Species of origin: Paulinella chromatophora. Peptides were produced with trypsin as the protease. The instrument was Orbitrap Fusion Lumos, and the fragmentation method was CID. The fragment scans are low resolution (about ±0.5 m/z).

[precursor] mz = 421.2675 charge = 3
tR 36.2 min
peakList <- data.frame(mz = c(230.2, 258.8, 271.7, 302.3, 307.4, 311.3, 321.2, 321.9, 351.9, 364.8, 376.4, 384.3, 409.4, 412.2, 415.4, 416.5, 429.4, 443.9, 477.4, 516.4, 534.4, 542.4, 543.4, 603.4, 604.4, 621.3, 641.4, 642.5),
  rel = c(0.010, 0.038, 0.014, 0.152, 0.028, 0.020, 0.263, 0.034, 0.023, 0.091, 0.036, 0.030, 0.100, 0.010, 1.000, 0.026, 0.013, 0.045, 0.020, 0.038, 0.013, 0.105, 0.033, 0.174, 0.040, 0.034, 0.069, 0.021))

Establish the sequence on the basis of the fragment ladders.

With m/z 421.2675 and charge 3+, the precursor has a neutral mass of 1260.781 Da.

Starting from water plus a proton (19.018), the y series reads from the C-terminus:
y1 376.4: +357.4 = K(+229.16)
y2 477.4: +101.0 = T
y3 534.4: +57.0 = G
y4 621.3: +86.9 = S
Whole peptide (MH+) minus the last y ion: 640.5 = a gap, not read here

Take a proton (1.007) as the start and read the b series from the N-terminus:
b 542.4: +541.4 = a gap consistent with R + R, after taking off the terminal +229.16
b 641.4: +99.0 = V

Together the steps give {541.4}VSGTK[TMT6plex], with each open stretch written as its mass.

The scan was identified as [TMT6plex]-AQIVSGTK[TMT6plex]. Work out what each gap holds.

541.4 Da is [TMT6plex]-AQI, whose residues add up to 541.343.
The whole peptide comes to 1260.781 Da, against 1260.781 measured.

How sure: 99%
What each peak is: 376.4 -> y1, 477.4 -> y2, 534.4 -> y3, 621.3 -> y4, 542.4 -> b3, 641.4 -> b4, 321.2 -> b4++, 364.8 -> b5++, 443.9 -> b7++, 516.4 -> y3-H2O, 603.4 -> y4-H2O, 302.3 -> y4-H2O++, 384.3 -> b6-H2O++, 415.4 -> prec-H2O+++, 543.4 -> b3 M+1, 642.5 -> b4 M+1